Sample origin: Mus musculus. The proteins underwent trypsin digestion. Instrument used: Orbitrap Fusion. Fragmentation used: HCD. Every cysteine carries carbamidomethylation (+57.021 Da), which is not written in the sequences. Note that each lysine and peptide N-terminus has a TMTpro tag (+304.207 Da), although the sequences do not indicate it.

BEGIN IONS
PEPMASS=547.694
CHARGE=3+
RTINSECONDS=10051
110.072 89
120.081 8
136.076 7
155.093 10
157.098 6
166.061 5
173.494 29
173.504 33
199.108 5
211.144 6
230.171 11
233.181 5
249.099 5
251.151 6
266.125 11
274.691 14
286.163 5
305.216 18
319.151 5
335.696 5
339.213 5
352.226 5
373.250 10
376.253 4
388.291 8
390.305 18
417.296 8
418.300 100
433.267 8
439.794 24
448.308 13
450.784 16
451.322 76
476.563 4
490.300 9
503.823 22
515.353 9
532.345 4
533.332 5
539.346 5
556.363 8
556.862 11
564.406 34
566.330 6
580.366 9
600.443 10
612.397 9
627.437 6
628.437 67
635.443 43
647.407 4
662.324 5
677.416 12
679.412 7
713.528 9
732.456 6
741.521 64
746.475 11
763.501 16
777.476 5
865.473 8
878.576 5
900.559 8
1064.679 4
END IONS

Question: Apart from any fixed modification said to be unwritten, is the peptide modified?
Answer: None.

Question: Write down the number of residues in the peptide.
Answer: It contains 9 residues.

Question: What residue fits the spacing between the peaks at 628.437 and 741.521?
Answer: Observed difference: 113.084. Matching residue: leucine or isoleucine (L/I). Residue mass: 113.084.

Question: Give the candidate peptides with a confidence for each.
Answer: IPLIHQALK
Match probability: 99%

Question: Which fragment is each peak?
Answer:
  110.072 immonium H
  211.144 int(PL)
  251.151 int(IH)
  266.125 int(HQ)
  305.216 whole tag
  390.305 a1
  418.300 b1
  439.794 b5++
  450.784 y5++
  451.322 y1
  503.823 b6++
  515.353 b2
  539.346 b7++
  564.406 y2
  600.443 a3
  612.397 y8++
  628.437 b3
  635.443 y3
  713.528 a4
  741.521 b4
  746.475 y4-NH3
  763.501 y4
  878.576 b5
  900.559 y5

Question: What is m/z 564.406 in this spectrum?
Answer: You are looking at y2 at m/z 564.406, which corresponds to the last 2 residues (LK), charge 1+.